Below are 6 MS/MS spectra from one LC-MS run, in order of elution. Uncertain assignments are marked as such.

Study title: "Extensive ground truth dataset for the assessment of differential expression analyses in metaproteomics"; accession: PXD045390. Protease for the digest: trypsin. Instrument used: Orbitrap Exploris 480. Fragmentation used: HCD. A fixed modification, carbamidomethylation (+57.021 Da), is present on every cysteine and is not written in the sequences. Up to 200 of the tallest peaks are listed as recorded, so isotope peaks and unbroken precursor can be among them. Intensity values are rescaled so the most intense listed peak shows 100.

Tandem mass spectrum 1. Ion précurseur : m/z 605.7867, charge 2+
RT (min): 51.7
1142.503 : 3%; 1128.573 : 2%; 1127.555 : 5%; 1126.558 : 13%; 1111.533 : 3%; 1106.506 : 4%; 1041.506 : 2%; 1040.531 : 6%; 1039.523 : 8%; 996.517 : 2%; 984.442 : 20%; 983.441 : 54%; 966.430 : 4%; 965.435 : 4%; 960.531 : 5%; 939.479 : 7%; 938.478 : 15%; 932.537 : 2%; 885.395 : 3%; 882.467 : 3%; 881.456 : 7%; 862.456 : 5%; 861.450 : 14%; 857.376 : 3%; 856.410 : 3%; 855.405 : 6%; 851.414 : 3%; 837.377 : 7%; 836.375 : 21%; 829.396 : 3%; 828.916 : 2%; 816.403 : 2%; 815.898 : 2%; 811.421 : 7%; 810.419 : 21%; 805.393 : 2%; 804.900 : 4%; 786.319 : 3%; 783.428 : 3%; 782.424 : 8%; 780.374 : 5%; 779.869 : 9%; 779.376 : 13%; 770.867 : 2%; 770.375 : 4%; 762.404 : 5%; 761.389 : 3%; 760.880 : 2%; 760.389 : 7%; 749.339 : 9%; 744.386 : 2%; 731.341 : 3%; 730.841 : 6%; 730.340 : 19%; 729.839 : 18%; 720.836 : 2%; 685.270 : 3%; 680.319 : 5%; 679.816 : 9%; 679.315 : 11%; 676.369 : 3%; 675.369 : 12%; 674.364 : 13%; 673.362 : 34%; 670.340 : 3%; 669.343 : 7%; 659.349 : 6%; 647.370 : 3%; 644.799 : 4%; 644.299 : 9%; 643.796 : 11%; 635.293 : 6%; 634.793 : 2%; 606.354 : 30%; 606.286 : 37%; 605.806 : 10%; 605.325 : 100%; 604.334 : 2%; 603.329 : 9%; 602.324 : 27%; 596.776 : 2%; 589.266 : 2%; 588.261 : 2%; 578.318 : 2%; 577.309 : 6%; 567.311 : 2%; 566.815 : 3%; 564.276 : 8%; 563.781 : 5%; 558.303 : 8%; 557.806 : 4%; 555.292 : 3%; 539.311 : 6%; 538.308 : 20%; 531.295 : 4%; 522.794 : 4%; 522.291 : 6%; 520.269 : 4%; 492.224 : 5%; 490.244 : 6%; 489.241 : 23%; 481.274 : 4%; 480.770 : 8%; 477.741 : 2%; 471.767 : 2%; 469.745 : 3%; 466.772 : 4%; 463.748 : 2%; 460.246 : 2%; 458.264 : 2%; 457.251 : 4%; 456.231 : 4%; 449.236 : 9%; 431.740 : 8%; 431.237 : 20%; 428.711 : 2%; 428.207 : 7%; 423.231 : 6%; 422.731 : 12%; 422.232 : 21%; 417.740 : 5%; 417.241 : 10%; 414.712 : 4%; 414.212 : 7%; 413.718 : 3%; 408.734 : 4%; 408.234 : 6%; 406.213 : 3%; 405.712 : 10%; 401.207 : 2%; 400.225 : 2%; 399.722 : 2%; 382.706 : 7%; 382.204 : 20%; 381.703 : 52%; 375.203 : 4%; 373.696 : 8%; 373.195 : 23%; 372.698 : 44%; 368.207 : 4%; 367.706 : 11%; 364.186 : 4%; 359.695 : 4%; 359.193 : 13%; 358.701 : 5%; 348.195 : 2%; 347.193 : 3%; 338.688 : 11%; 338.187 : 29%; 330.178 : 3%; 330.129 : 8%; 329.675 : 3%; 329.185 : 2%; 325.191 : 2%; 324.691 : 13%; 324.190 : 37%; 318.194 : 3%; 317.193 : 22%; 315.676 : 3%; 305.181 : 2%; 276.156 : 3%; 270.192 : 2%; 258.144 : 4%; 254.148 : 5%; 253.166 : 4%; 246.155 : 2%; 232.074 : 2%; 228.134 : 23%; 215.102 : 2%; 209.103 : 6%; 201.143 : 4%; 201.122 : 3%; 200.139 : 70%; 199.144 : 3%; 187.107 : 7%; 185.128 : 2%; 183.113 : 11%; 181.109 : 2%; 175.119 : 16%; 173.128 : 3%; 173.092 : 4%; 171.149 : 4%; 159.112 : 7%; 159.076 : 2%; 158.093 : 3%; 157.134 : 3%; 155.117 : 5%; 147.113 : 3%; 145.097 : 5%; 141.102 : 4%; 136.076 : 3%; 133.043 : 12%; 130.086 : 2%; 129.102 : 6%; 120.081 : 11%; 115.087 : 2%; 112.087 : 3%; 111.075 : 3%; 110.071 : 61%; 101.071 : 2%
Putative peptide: NIFSNADGSASK, confident, 99%
Annotated peaks:
147.113 y1
305.181 y3
449.236 y5
635.293 y7
749.339 y8
836.375 y9
983.441 y10
492.224 y10++
228.134 b2
375.203 b3
129.102 y1-H2O
130.086 y1-NH3
965.435 y10-H2O
200.139 a2
596.776 prec-H2O++
120.081 immonium F
201.143 a2 isotope
837.377 y9 isotope
966.430 y10-H2O isotope
984.442 y10 isotope
Probable co-eluting peptide: LRGPNHSVVTACSTGAHAIGDAAR (4+), giving y1 175.119, y2 246.155, b2 270.192, y3 317.193, y5 489.241, b5 538.308, y6 602.324, y7 673.362, b6 675.369, b7 762.404, y8 810.419, y9 881.456, y10 938.478, b9 960.531, y11 1039.523, y12 1126.558

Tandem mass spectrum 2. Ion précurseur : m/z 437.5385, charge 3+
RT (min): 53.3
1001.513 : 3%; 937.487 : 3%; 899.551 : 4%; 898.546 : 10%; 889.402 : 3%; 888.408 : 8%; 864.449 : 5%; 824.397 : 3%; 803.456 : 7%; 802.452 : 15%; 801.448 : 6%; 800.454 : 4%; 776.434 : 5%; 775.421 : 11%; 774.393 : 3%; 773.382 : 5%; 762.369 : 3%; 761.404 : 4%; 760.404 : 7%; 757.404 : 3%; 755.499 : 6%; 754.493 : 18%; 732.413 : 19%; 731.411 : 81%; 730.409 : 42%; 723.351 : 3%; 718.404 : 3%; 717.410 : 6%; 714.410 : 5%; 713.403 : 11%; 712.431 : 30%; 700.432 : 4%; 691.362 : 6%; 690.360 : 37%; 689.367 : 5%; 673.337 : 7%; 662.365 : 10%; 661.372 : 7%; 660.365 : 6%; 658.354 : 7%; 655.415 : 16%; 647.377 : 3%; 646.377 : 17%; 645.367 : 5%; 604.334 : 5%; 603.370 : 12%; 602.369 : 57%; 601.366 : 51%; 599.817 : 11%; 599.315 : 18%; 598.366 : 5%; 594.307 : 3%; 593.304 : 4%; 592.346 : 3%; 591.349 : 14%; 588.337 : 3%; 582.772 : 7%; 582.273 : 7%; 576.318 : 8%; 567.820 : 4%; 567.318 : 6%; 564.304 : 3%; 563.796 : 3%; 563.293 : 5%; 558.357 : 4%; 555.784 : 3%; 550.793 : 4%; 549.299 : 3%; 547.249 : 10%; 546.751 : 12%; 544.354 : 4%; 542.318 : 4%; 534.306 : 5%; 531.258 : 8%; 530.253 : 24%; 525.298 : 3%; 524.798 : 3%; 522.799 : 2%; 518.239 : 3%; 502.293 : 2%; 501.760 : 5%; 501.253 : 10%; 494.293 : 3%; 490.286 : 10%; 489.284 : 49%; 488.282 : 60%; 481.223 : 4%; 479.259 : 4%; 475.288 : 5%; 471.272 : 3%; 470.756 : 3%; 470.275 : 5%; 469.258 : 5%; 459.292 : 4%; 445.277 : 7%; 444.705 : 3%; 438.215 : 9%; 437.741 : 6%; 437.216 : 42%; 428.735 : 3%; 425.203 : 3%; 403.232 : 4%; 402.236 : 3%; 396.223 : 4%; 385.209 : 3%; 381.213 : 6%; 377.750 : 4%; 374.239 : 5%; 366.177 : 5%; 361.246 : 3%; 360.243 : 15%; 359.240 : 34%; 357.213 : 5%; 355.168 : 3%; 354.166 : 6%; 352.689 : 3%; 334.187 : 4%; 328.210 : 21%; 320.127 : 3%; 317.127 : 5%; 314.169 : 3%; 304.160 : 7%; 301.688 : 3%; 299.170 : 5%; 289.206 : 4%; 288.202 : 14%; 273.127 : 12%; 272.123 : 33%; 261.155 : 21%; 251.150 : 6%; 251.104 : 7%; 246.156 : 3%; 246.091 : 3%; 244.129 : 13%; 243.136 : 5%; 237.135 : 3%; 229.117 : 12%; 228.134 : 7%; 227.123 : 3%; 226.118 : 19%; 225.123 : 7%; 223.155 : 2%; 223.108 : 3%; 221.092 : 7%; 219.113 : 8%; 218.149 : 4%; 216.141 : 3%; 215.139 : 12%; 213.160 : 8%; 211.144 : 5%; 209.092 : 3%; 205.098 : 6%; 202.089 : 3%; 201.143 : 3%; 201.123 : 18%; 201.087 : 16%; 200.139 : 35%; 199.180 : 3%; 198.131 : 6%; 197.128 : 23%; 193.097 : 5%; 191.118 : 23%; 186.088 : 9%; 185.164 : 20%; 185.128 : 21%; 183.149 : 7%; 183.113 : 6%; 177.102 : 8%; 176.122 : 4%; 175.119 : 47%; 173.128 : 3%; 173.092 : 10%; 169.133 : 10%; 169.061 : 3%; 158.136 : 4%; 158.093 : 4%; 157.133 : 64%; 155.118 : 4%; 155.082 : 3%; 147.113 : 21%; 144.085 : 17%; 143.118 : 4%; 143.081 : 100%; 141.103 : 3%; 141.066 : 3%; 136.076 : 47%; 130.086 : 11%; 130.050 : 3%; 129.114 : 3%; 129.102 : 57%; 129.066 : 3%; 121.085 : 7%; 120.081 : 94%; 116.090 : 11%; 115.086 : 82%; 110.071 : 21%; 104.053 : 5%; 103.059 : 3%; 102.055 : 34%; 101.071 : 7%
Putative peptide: FAGFDDKPEER, fairly confident, 90%
Annotated peaks:
175.119 y1
304.160 y2
530.253 y4
658.354 y5
773.382 y6
888.408 y7
444.705 y7++
518.239 y8++
546.751 y9++
582.273 y10++
219.113 b2
158.093 y1-NH3
191.118 a2
102.055 immonium E
120.081 immonium F
129.114 immonium R
103.059 immonium E isotope
121.085 immonium F isotope
176.122 y1 isotope
531.258 y4 isotope
547.249 y9++ isotope
582.772 y10++ isotope
Probable co-eluting peptide: ALNMAINK (2+), giving y1 147.113, b2 185.128, y2 261.155, b3 299.170, y3 374.239, y4 445.277, y5 576.318, y6 690.360

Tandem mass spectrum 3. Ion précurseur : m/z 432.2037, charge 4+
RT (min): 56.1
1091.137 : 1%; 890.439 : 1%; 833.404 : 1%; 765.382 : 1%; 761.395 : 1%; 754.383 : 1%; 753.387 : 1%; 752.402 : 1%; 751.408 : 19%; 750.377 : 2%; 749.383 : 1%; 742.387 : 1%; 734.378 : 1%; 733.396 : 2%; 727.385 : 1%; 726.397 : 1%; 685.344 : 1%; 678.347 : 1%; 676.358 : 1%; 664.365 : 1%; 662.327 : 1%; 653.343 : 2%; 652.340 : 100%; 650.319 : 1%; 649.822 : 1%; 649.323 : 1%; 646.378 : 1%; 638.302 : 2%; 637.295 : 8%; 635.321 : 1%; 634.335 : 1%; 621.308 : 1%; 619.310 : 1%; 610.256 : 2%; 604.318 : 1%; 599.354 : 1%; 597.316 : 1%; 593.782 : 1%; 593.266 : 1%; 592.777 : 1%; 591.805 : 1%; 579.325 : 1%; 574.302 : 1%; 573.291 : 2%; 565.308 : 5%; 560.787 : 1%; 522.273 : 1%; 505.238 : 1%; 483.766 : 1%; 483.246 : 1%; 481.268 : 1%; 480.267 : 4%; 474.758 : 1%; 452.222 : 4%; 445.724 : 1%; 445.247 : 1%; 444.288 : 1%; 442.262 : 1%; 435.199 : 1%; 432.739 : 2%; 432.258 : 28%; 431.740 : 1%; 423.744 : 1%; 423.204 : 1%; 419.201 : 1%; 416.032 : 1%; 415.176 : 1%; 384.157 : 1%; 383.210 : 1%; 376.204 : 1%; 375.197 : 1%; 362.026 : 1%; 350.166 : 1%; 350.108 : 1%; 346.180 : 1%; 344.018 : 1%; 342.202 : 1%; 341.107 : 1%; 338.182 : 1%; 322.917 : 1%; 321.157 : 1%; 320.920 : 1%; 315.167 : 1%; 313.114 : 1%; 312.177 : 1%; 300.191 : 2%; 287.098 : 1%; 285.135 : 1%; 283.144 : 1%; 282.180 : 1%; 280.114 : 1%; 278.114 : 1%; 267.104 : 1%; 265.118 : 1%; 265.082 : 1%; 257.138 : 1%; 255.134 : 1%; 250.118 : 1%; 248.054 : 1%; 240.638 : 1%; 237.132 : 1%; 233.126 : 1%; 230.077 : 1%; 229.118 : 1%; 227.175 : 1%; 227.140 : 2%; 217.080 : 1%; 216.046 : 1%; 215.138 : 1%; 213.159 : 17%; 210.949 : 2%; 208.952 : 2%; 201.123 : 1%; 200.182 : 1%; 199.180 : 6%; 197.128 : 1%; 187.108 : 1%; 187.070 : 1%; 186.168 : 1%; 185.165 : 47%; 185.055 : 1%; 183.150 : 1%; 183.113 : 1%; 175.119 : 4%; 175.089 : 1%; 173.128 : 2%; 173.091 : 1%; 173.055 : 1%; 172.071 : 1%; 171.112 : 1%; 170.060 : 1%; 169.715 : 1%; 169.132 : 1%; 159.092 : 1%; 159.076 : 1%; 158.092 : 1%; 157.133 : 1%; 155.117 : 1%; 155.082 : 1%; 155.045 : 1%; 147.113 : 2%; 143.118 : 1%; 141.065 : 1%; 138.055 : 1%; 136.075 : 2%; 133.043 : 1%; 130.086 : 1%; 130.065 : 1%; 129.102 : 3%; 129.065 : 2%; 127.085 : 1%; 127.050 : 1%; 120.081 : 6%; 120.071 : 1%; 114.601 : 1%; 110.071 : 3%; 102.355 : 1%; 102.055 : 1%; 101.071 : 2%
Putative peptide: AGNDALFM[Oxidation]HCLPAHR, tentative, 60%
Annotated peaks:
175.119 y1
312.177 y2
383.210 y3
480.267 y4
240.638 y4++
753.387 y6
890.439 y7
445.724 y7++
592.777 y9++
649.323 y10++
129.065 b2
158.092 y1-NH3
341.107 b4-NH3
101.071 a2
110.071 immonium H
120.081 immonium F
133.043 immonium C(cam)
481.268 y4 isotope
649.822 y10++ isotope
650.319 y10++ 2nd isotope

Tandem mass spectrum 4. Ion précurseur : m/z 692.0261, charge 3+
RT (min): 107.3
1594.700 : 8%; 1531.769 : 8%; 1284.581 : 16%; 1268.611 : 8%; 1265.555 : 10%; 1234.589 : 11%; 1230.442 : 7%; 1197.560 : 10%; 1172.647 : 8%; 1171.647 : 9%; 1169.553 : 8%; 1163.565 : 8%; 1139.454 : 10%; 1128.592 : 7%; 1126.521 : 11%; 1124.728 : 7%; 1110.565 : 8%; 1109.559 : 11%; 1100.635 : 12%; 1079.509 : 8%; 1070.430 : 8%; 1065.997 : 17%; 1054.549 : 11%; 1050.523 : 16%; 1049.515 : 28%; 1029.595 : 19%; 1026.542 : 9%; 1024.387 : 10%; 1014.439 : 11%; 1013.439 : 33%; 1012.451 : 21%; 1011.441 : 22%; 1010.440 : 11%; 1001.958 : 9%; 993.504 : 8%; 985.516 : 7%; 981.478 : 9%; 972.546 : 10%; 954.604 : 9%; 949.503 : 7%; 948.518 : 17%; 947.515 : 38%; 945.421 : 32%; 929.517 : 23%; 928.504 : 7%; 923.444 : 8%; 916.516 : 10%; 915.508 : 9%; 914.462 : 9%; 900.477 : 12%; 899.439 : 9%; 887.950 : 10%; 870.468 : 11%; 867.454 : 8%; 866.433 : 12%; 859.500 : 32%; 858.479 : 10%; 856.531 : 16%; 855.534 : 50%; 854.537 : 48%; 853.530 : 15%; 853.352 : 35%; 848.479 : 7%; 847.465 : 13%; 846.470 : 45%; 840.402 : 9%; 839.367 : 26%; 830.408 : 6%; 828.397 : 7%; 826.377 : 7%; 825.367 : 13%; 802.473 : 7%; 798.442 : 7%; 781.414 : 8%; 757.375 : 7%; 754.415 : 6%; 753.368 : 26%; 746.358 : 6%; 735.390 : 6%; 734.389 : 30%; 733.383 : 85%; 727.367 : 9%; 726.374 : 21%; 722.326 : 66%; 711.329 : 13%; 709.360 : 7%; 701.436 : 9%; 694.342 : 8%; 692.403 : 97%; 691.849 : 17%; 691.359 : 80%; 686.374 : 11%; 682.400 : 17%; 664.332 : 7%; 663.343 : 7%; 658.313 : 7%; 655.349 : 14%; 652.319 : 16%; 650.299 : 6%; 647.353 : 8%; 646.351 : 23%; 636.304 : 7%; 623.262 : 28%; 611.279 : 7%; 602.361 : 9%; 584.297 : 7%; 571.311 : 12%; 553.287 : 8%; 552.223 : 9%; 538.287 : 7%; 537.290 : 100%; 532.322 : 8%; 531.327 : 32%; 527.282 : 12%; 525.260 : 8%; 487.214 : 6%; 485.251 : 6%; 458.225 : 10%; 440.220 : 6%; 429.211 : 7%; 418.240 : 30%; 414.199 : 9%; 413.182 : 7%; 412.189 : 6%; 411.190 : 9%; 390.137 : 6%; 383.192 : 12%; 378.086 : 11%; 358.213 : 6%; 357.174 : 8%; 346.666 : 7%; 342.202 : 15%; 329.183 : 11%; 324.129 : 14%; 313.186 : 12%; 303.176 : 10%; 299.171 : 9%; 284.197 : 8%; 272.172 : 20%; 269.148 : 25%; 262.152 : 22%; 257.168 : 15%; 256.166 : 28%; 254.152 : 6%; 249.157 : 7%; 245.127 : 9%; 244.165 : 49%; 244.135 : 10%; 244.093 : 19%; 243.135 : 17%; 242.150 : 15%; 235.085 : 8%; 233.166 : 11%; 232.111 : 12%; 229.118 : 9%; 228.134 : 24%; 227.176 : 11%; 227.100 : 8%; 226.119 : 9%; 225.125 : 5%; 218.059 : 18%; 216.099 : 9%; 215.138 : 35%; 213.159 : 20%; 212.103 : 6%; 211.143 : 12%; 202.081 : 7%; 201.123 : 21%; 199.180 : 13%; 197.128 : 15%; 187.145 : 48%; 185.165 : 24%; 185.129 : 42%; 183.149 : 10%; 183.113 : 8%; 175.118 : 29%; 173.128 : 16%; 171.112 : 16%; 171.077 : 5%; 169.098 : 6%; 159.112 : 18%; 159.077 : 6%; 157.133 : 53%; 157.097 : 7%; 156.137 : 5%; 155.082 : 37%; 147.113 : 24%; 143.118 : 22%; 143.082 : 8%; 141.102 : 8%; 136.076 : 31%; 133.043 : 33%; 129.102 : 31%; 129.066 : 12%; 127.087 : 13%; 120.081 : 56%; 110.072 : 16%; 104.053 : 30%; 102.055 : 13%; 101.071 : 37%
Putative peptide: TLNELGGLSNQTLSDIGVSR, fairly confident, 90%
Annotated peaks:
175.118 y1
262.152 y2
418.240 y4
531.327 y5
646.351 y6
733.383 y7
846.470 y8
947.515 y9
215.138 b2
329.183 b3
458.225 b4
571.311 b5
798.442 b8
245.127 y2-NH3
929.517 y9-H2O
686.374 y13-H2O++
197.128 b2-H2O
440.220 b4-H2O
781.414 b8-NH3
867.454 b9-H2O
1109.559 b11-H2O
187.145 a2
228.134 internal-LGG
414.199 internal-NELG
101.071 immonium Q
102.055 immonium E
647.353 y6 isotope
734.389 y7 isotope
735.390 y7 2nd isotope
948.518 y9 isotope
1110.565 b11-H2O isotope
Probable co-eluting peptide: DAHPMAVMCGCVGALSAFYHDSTDITDPHQR (5+), giving y2 303.176, b3 324.129, y4 537.290, b5 552.223, b6 623.262, y5 652.319, b7 722.326, y6 753.368, y8 981.478, y10 1169.553, y11 1284.581

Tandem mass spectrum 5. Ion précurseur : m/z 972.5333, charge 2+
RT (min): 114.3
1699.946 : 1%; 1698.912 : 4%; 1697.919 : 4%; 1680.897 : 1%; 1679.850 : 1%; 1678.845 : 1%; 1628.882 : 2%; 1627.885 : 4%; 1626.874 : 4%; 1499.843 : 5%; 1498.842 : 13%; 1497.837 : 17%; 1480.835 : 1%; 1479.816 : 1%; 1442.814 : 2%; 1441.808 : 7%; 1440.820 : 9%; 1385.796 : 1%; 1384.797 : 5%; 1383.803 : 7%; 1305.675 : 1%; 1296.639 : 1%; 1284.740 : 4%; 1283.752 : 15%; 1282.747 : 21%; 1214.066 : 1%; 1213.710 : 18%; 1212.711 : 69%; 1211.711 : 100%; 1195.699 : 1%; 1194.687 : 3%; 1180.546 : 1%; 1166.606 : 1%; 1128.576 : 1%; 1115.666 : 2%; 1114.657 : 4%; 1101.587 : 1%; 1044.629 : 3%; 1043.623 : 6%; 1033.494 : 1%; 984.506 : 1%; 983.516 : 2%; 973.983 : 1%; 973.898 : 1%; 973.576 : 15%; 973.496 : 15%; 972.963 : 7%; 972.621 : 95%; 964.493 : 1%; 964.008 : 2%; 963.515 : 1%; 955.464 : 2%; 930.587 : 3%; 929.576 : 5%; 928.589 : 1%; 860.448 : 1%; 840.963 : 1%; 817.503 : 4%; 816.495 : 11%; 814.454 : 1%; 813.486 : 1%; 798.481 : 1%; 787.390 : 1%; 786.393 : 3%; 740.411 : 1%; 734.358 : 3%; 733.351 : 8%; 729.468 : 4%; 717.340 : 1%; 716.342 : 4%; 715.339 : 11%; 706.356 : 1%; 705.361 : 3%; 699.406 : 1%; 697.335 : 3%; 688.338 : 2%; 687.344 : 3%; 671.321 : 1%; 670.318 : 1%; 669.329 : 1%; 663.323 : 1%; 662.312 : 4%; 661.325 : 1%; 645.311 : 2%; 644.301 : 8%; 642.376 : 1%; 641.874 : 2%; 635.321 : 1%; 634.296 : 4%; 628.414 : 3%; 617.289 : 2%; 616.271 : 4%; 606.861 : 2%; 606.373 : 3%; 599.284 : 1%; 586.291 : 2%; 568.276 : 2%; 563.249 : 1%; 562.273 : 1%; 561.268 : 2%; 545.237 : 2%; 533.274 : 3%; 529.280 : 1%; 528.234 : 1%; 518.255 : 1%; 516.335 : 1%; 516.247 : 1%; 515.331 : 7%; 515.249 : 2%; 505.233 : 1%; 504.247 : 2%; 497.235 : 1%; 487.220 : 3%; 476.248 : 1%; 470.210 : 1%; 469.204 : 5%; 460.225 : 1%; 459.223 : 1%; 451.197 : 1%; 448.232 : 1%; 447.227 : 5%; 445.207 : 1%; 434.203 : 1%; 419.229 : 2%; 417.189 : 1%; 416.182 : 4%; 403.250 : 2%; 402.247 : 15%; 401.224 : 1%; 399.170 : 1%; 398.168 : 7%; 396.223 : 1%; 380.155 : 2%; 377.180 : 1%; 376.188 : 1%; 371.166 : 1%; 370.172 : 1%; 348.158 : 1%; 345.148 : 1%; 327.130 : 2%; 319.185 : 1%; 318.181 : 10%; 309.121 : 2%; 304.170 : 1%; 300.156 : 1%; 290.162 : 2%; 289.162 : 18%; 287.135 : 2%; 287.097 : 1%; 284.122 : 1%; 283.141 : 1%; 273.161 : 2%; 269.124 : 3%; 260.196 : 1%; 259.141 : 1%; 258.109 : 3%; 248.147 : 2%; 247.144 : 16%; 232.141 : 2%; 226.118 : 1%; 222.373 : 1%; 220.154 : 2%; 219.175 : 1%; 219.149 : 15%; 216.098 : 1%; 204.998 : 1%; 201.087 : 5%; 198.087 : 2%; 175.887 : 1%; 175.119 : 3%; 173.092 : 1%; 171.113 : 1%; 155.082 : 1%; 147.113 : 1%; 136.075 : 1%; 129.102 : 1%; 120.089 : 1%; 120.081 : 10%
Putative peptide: FVAEGGTAPANLSTLIIGGR, confident, 99%
Annotated peaks:
175.119 y1
232.141 y2
289.162 y3
402.247 y4
515.331 y5
628.414 y6
729.468 y7
816.495 y8
929.576 y9
1043.623 y10
1114.657 y11
1211.711 y12
1282.747 y13
641.874 y13++
1383.803 y14
1440.820 y15
1497.837 y16
1626.874 y17
1697.919 y18
247.144 b2
318.181 b3
447.227 b4
504.247 b5
561.268 b6
662.312 b7
733.351 b8
1128.576 b12
798.481 y8-H2O
1194.687 y12-NH3
1479.816 y16-H2O
740.411 y16-H2O++
1680.897 y18-NH3
644.301 b7-H2O
715.339 b8-H2O
219.149 a2
419.229 a4
476.248 a5
533.274 a6
705.361 a8
155.082 internal-TA-H2O
171.113 internal-VA
173.092 internal-TA
198.087 internal-GGT-H2O
201.087 internal-AE
216.098 internal-GGT
258.109 internal-AEG
283.141 internal-PAN
287.135 internal-GGTA
300.156 internal-VAE
396.223 internal-PANL
120.081 immonium F
220.154 a2 isotope
248.147 b2 isotope
290.162 y3 isotope
319.185 b3 isotope
403.250 y4 isotope
448.232 b4 isotope
516.335 y5 isotope
562.273 b6 isotope
642.376 y13++ isotope
716.342 b8-H2O isotope
717.340 b8-H2O 2nd isotope
734.358 b8 isotope
817.503 y8 isotope
930.587 y9 isotope
1044.629 y10 isotope
1115.666 y11 isotope
1195.699 y12-NH3 isotope
1212.711 y12 isotope
1213.710 y12 2nd isotope
1283.752 y13 isotope
1384.797 y14 isotope
1385.796 y14 2nd isotope
1498.842 y16 isotope
1499.843 y16 2nd isotope
1627.885 y17 isotope
1628.882 y17 2nd isotope
1698.912 y18 isotope

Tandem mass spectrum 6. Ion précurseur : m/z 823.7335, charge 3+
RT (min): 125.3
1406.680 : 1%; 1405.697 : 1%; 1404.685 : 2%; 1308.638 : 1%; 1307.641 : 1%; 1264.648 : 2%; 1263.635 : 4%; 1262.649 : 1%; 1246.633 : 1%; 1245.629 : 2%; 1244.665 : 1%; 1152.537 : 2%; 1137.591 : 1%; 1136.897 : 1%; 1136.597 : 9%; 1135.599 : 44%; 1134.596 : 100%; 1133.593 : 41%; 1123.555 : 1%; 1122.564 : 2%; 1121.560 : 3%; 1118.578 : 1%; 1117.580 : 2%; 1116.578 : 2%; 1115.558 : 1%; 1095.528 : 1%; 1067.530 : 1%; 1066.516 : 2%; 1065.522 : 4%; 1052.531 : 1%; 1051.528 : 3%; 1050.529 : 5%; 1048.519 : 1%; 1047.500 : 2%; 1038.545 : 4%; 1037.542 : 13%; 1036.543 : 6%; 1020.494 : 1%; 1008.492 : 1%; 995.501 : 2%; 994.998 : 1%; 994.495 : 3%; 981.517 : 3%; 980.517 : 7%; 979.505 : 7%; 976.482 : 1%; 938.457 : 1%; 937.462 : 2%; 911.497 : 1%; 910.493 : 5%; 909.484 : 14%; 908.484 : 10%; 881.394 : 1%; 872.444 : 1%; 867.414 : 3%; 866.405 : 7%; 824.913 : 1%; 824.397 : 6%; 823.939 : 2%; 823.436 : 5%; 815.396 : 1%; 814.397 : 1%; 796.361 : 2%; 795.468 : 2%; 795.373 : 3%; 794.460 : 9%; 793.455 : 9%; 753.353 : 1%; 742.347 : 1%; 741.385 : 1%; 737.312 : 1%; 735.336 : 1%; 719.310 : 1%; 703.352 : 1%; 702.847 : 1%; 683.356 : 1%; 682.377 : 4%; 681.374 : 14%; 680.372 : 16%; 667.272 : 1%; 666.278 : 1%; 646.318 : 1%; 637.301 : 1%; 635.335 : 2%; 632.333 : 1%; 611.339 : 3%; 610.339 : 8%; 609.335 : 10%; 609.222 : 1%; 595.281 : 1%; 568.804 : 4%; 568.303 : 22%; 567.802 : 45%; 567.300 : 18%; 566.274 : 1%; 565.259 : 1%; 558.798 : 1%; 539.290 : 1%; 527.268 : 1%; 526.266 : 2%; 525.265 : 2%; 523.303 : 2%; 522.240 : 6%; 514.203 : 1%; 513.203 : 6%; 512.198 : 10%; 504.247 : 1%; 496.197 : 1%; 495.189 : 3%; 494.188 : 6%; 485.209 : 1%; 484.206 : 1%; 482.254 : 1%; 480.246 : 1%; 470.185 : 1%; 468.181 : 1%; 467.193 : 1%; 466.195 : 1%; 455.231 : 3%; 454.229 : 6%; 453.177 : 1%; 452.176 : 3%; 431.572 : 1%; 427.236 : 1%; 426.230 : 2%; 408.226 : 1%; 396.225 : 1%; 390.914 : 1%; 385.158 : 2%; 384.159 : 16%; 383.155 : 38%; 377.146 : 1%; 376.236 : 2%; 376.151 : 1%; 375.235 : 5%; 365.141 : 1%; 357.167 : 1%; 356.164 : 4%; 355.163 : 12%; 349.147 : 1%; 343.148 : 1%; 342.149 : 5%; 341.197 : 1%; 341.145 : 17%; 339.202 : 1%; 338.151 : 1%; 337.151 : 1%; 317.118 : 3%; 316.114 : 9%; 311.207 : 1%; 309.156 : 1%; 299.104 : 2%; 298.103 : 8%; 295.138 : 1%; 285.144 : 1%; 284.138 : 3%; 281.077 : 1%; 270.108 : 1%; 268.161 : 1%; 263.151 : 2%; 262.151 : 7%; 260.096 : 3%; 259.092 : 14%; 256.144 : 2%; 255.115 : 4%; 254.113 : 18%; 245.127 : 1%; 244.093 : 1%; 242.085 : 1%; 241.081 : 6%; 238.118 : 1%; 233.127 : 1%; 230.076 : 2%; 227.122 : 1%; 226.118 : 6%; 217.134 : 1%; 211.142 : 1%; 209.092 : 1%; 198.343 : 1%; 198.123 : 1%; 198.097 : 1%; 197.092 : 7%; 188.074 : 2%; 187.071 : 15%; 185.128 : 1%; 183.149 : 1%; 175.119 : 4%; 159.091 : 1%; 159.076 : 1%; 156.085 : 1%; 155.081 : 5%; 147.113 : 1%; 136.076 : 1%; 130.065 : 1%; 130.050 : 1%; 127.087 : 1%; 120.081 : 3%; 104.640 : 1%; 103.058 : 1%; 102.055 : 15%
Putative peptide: GAPLGPDDGTIAPWAALACLPYDK, fairly confident, 90%
Annotated peaks:
147.113 y1
635.335 y5
795.373 y6
866.405 y7
979.505 y8
1050.529 y9
1121.560 y10
1307.641 y11
1404.685 y12
702.847 y12++
226.118 b3
339.202 b4
396.225 b5
881.394 b10
994.495 b11
1065.522 b12
504.247 y4-H2O
976.482 b11-H2O
1047.500 b12-H2O
198.123 a3
311.207 a4
136.076 immonium Y
159.091 immonium W
227.122 b3 isotope
703.352 y12++ isotope
867.414 y7 isotope
995.501 b11 isotope
1051.528 y9 isotope
1052.531 y9 2nd isotope
1122.564 y10 isotope
1308.638 y11 isotope
1405.697 y12 isotope